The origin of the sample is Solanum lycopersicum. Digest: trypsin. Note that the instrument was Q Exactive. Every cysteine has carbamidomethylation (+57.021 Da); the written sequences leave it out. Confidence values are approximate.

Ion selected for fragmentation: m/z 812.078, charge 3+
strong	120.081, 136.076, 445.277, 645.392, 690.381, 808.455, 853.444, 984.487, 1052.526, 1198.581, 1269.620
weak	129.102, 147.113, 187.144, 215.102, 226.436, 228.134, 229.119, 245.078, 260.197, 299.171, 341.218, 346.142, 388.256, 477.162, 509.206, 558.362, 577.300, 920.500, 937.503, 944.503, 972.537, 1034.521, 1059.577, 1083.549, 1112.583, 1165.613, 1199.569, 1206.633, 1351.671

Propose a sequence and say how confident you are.
KGYEVLYMVDAIDEYSIGQLK 99%

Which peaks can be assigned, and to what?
{"y1-H2O": 129.102, "immonium Y": 136.076, "y1": 147.113, "VD internal": 215.102, "EV internal": 229.119, "DE internal": 245.078, "y2": 260.197, "IGQ internal": 299.171, "MVD internal": 346.142, "y3": 388.256, "y4": 445.277, "YMVD internal": 509.206, "y5": 558.362, "b5": 577.300, "y6": 645.392, "b6": 690.381, "y7": 808.455, "b7": 853.444, "y8": 937.503, "b8": 984.487, "y9-H2O": 1034.521, "y9": 1052.526, "b9": 1083.549, "y10": 1165.613, "b10": 1198.581, "b11": 1269.620, "y12": 1351.671}

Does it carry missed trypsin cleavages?
Cleavage was missed after K1, for a total of 1.

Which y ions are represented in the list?
y1, y2, y3, y4, y5, y6, y7, y8, y9, y10 and y12.